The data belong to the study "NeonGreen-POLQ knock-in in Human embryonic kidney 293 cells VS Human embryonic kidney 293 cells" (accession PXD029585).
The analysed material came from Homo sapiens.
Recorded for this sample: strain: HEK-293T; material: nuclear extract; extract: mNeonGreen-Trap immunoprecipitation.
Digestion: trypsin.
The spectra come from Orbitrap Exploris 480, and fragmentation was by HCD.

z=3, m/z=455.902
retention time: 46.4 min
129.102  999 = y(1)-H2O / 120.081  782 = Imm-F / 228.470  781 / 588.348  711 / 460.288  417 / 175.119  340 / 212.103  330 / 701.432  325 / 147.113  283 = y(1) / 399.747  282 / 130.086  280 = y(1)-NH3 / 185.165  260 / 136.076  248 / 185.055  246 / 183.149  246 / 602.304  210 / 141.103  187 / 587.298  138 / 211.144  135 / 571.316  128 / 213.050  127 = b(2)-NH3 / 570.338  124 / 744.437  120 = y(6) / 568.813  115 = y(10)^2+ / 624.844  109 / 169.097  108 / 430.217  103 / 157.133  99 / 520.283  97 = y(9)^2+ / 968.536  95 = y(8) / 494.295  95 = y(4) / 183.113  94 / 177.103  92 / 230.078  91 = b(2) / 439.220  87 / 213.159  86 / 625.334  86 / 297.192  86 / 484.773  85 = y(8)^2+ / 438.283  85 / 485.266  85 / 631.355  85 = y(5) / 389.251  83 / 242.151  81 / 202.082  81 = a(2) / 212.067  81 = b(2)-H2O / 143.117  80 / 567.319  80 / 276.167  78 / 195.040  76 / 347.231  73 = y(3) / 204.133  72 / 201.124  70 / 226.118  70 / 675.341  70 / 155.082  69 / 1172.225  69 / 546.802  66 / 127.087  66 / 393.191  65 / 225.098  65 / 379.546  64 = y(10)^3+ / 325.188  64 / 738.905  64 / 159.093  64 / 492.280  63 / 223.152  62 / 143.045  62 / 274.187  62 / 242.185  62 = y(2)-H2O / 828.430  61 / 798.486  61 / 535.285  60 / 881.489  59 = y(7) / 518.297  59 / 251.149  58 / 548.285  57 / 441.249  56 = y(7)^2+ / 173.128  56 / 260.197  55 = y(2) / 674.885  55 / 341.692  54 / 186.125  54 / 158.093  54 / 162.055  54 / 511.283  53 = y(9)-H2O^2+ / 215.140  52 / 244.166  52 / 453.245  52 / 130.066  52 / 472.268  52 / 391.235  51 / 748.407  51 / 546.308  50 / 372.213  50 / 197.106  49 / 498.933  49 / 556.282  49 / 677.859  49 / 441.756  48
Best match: DNPASHLHFSIK (0.99)
Modifications: none
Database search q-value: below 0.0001
Source protein: Transcription initiation factor TFIID subunit 2 (TAF2, Q6P1X5)
Location: 425-436
Protein's organism: Homo sapiens
Measured neutral mass: 1364.684 Da
Order taken from the database: D1-N2
Probably co-isolated: GGPLQALTR, 2+, precursor 456.77. Ions: y(1) 175.12, b(3) 212.10, y(2) 276.17, b(4) 325.19, y(3) 389.25, b(5) 453.25, y(4) 460.29, y(5) 588.35, y(6) 701.43, y(7) 798.49